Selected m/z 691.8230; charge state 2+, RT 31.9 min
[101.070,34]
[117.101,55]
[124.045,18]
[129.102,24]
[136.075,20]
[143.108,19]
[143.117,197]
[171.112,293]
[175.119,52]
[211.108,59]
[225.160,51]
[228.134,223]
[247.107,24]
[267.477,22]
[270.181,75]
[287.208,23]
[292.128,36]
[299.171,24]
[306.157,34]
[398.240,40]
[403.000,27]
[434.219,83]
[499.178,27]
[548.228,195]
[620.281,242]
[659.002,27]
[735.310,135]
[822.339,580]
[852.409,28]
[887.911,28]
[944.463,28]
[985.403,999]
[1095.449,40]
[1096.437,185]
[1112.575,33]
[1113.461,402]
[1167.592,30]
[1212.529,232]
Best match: AVVQYSDGEQMR, probability 99%
Modified residues: none
Precursor error: +1.3 ppm
Share of listed intensity explained: 88%
Backbone bonds with an ion: 9 of 11
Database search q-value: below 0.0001
Organism: Toxoplasma gondii
Annotation:
[101.070,34] [imm(Q)]
[117.101,55] [unassigned]
[124.045,18] [unassigned]
[129.102,24] [unassigned]
[136.075,20] [imm(Y)]
[143.108,19] [unassigned]
[143.117,197] [a2]
[171.112,293] [b2]
[175.119,52] [y1]
[211.108,59] [unassigned]
[225.160,51] [unassigned]
[228.134,223] [int(VQ)]
[247.107,24] [unassigned]
[267.477,22] [unassigned]
[270.181,75] [b3]
[287.208,23] [unassigned]
[292.128,36] [int(QY)]
[299.171,24] [unassigned]
[306.157,34] [y2]
[398.240,40] [b4]
[403.000,27] [unassigned]
[434.219,83] [y3]
[499.178,27] [unassigned]
[548.228,195] [y9-H2O²⁺]
[620.281,242] [y5]
[659.002,27] [unassigned]
[735.310,135] [y6]
[822.339,580] [y7]
[852.409,28] [unassigned]
[887.911,28] [unassigned]
[944.463,28] [unassigned]
[985.403,999] [y8]
[1095.449,40] [y9-H2O]
[1096.437,185] [y9-NH3]
[1112.575,33] [unassigned]
[1113.461,402] [y9]
[1167.592,30] [unassigned]
[1212.529,232] [y10]

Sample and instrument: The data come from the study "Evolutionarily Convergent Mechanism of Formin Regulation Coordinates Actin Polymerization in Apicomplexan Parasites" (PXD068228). Sample organism: Toxoplasma gondii ME49. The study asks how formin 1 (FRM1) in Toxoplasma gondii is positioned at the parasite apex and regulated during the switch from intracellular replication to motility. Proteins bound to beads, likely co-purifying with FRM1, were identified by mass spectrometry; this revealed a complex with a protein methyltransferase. Sample details: strain: ME49; extract: in-gel tryptic digest. For digestion, trypsin was used. Run on Orbitrap Eclipse.